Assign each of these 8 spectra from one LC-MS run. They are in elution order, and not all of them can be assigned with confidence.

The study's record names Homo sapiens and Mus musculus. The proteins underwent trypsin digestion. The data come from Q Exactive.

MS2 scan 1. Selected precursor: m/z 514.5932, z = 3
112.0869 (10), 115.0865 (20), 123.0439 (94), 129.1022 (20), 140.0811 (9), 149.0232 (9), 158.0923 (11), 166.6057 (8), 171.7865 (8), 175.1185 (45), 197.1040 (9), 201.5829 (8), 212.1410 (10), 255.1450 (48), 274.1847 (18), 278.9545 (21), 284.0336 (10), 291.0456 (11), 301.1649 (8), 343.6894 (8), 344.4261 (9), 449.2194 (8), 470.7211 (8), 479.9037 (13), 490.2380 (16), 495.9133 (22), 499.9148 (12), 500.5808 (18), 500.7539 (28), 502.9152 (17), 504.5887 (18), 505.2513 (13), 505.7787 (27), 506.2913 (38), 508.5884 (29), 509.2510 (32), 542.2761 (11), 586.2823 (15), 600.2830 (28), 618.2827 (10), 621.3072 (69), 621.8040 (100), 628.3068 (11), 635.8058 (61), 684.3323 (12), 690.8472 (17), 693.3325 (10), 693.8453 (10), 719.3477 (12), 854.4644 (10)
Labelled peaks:
  175.1185 y1
  628.3068 y8
  542.2761 y14++
  621.3072 y16++
  301.1649 b3
  343.6894 b7++
  600.2830 b16++
  635.8058 b17++
  684.3323 b18++
  158.0923 y1-NH3
  255.1450 y2-NH3
  505.2513 y13-NH3++
  690.8472 y17-NH3++
  719.3477 y18-NH3++
  449.2194 b11-NH3++
  508.5884 prec-H2O+++
  112.0869 immonium R-NH3
  621.8040 y16++ isotope
Sequence: SGRGTGR[Methyl]GGGGGGGGGAPR (long shot, 35%)
Precursor neutral mass: 1540.758 Da

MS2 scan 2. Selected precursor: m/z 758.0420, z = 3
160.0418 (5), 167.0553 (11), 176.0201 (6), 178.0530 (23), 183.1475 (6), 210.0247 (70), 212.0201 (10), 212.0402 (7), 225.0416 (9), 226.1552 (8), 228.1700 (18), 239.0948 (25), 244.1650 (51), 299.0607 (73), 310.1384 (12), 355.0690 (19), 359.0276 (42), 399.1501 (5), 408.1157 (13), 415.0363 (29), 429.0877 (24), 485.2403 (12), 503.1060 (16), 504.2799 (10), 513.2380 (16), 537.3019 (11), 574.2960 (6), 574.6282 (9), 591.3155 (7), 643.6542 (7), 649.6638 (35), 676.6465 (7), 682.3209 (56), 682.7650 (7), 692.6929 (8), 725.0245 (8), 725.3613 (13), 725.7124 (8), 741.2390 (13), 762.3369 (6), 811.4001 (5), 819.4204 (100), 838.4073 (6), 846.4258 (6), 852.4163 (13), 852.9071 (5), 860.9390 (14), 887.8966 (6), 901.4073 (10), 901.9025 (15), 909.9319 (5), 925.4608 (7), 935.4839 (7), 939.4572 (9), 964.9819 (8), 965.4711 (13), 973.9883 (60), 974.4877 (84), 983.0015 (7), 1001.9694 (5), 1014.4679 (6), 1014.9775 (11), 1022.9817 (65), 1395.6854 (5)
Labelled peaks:
  244.1650 y2
  504.2799 y4
  591.3155 y5
  935.4839 y9
  819.4204 y15++
  909.9319 y16++
  1022.9817 y18++
  682.3209 y18+++
  228.1700 b2
  1014.9775 b18++
  226.1552 y2-H2O
  860.9390 y16-H3PO4++
  901.4073 y16-NH3++
  925.4608 y17-H3PO4++
  973.9883 y18-H3PO4++
  1014.4679 y18-NH3++
  537.3019 b5-H3PO4
  408.1157 int. PET[Phospho]
  901.9025 y16-NH3++ isotope
  974.4877 y18-H3PO4++ isotope
Sequence: VKPET[Phospho]PPRQSHSGSISPYPK (very likely, 90%)
Precursor neutral mass: 2271.104 Da

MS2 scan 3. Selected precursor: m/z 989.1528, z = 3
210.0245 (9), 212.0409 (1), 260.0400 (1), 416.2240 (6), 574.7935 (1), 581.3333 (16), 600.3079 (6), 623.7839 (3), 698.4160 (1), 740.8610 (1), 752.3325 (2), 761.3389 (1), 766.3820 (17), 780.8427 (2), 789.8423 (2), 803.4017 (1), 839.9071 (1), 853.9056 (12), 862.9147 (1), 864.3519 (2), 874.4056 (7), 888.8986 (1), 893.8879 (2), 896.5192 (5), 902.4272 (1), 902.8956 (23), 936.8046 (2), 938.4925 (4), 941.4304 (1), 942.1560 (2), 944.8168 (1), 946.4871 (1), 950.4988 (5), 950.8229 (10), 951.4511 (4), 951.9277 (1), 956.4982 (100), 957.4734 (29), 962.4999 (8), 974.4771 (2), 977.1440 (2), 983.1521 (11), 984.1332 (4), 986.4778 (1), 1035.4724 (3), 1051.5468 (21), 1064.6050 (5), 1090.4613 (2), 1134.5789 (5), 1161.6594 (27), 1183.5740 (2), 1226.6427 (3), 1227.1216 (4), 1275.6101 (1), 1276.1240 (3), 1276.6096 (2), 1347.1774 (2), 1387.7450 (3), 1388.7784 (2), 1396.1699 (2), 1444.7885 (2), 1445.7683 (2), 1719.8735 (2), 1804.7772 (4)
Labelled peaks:
  698.4160 y6
  896.5192 y8
  1064.6050 y10
  1161.6594 y11
  581.3333 y11++
  1387.7450 y13
  1444.7885 y14
  1719.8735 y17
  938.4925 y18++
  1051.5468 y20++
  1183.5740 y22++
  1275.6101 y24++
  416.2240 b4
  600.3079 b6
  864.3519 b8
  1090.4613 b10
  623.7839 b11++
  761.3389 b14++
  789.8423 b15++
  1804.7772 b17
  902.8956 b17++
  1035.4724 b20++
  1396.1699 b27++
  1134.5789 y22-H3PO4++
  1226.6427 y24-H3PO4++
  766.3820 b8-H3PO4
  574.7935 b11-H3PO4++
  752.3325 b14-H2O++
  740.8610 b15-H3PO4++
  780.8427 b15-H2O++
  853.9056 b17-H3PO4++
  893.8879 b17-H2O++
  902.4272 b18-H3PO4++
  986.4778 b20-H3PO4++
  1347.1774 b27-H3PO4++
  956.4982 prec-H3PO4+++
  983.1521 prec-H2O+++
Sequence: SATRPSPS[Phospho]PERSSTGPEPPAPTPLLAER (very likely, 90%)
Precursor neutral mass: 2964.437 Da

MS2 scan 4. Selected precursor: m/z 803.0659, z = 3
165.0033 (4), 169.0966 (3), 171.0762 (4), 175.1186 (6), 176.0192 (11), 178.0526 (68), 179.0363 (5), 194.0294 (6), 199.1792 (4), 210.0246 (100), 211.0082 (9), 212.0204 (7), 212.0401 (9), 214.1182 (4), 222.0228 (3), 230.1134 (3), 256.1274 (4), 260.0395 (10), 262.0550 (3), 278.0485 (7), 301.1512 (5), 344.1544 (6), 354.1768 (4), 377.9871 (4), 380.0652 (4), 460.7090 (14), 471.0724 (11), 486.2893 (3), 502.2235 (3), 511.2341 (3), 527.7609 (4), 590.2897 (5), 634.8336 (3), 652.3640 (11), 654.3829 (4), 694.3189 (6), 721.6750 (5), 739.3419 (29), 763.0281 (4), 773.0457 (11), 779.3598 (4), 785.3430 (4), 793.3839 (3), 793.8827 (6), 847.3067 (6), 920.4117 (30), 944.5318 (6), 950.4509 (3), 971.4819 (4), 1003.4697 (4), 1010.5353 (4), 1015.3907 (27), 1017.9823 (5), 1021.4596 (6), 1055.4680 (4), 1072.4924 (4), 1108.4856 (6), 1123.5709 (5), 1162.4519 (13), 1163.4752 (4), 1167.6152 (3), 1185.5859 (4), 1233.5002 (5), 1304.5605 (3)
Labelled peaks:
  694.3189 y7
  920.4117 y9
  460.7090 y9++
  1021.4596 y10
  511.2341 y10++
  1108.4856 y11
  971.4819 b10
  502.2235 y10-H2O++
  527.7609 b11-H2O++
Sequence: ENAGAAEKSITILSTPEGTSAAC[Carbamidomethyl]K selected as M+1 (toss-up, 60%)
Precursor neutral mass: 2406.176 Da (M+1 peak)

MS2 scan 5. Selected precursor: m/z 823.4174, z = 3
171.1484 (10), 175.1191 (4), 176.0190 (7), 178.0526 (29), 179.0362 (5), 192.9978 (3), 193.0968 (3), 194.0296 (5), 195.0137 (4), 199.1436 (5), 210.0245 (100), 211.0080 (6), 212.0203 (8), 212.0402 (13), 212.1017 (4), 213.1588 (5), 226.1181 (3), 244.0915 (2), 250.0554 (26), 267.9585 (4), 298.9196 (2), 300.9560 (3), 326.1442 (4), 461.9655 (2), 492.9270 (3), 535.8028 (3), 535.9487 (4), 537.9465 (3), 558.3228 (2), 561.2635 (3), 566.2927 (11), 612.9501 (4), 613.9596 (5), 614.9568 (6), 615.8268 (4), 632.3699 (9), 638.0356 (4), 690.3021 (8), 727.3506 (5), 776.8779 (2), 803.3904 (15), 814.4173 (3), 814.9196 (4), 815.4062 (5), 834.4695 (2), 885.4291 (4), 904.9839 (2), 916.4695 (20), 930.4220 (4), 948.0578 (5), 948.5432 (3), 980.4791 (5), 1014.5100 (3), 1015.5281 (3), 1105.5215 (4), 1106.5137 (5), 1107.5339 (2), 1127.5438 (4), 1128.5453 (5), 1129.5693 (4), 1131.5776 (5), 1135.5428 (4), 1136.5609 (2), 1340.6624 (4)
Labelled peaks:
  175.1191 y1
  561.2635 y4
  690.3021 y5
  803.3904 y6
  916.4695 y7
  1015.5281 y8
  1129.5693 y9
  1340.6624 y11
  1135.5428 y20++
  199.1436 b2
  1128.5453 b11
  727.3506 b14++
  776.8779 b15++
  171.1484 a2
  326.1442 int. PNN
Sequence: VVN[Deamidated]QGTGKDLDPNNVIIEQEER (toss-up, 60%); alternatively VVNQ[Deamidated]GTGKDLDPNNVIIEQEER (long shot, 10%)
Precursor neutral mass: 2467.230 Da

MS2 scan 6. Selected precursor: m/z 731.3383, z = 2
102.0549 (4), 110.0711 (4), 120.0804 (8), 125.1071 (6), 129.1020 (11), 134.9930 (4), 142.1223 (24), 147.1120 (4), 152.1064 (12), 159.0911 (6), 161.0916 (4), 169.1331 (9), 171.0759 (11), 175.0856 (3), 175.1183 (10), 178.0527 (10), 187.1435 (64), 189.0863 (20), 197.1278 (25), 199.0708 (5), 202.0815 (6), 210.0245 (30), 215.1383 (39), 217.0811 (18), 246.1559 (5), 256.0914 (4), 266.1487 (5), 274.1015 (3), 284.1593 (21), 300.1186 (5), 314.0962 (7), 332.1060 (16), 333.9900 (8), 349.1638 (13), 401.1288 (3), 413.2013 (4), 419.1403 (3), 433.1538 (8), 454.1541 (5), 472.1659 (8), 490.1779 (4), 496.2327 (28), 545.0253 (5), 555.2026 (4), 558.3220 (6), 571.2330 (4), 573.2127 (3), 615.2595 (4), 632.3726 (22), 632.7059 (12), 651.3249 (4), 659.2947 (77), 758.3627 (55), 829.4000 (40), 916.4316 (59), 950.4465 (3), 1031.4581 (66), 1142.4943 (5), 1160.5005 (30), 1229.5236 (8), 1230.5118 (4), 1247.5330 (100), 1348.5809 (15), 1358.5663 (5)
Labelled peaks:
  175.1183 y1
  246.1559 y2
  349.1638 y3
  496.2327 y4
  659.2947 y5
  758.3627 y6
  829.4000 y7
  916.4316 y8
  1031.4581 y9
  1160.5005 y10
  1247.5330 y11
  1348.5809 y12
  215.1383 b2
  1142.4943 y10-H2O
  1229.5236 y11-H2O
  1230.5118 y11-NH3
  197.1278 b2-H2O
  284.1593 b3-H2O
  413.2013 b4-H2O
  615.2595 b6-H2O
  187.1435 a2
  161.0916 int. TS-CO
  171.0759 int. TS-H2O
  189.0863 int. TS
  199.0708 int. SE-H2O
  217.0811 int. SE
  256.0914 int. DSA-H2O
  274.1015 int. DSA
  314.0962 int. SED-H2O
  332.1060 int. SED
  419.1403 int. SEDS
  433.1538 int. TSED
  102.0549 immonium E
  120.0804 immonium F
Sequence: LTSEDSAVYFCAR (near certain, 99%)
Precursor neutral mass: 1460.662 Da

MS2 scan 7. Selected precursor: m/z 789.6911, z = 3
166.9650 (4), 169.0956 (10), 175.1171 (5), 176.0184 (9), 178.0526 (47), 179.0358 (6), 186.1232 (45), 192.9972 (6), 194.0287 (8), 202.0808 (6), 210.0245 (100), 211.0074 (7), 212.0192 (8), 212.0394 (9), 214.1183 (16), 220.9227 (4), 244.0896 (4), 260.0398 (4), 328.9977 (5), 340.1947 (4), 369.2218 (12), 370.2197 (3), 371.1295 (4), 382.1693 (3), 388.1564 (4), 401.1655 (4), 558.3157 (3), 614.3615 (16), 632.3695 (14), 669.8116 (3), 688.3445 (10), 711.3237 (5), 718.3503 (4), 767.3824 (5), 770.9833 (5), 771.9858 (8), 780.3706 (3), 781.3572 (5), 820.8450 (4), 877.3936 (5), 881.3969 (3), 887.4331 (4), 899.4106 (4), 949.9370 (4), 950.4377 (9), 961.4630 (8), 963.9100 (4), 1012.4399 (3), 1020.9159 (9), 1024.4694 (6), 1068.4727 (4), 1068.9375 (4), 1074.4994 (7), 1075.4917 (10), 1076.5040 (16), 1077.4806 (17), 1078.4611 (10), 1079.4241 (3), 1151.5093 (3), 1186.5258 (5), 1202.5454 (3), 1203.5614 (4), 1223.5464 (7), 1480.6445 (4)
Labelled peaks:
  614.3615 y5
  961.4630 y8
  1076.5040 y9
  1480.6445 y12
  820.8450 y13++
  877.3936 y14++
  1020.9159 y17++
  1077.4806 y18++
  214.1183 b2
  1012.4399 y17-NH3++
  1068.4727 y18-H2O++
  186.1232 a2
  340.1947 int. PNK
  401.1655 int. IDGD
Sequence: NVIDGDLC[Carbamidomethyl]EQFN[Deamidated]SMEPNKQK (very likely, 90%)
Precursor neutral mass: 2366.051 Da

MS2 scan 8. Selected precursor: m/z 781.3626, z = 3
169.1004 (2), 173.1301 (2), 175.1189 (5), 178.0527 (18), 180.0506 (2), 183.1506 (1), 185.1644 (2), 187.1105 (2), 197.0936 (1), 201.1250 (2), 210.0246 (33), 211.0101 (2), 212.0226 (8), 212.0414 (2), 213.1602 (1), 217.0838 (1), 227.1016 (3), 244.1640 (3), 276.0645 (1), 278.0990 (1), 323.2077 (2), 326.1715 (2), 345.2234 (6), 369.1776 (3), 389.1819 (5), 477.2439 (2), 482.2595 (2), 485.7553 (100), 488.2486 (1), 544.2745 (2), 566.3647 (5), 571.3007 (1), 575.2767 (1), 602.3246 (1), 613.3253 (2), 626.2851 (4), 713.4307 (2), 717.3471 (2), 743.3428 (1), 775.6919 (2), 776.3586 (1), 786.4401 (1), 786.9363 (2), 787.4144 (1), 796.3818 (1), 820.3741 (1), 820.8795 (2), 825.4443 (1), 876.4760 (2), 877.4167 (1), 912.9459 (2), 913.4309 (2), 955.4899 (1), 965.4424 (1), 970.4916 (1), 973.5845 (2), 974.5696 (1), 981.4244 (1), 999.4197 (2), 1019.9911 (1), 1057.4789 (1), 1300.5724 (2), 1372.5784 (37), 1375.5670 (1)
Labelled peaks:
  175.1189 y1
  345.2234 y3
  602.3246 y6
  717.3471 y7
  970.4916 y9
  485.7553 y9++
  1372.5784 b12
  999.4197 b18++
  477.2439 y9-NH3++
  1057.4789 y19-NH3++
  775.6919 prec-NH3+++
  626.2851 int. PRDAAD
Sequence: NPPGFAFVEFEDPRDAADAVR + a sodium ion in place of a proton (+21.982 Da) (site open) (toss-up, 40%)
Precursor neutral mass: 2341.066 Da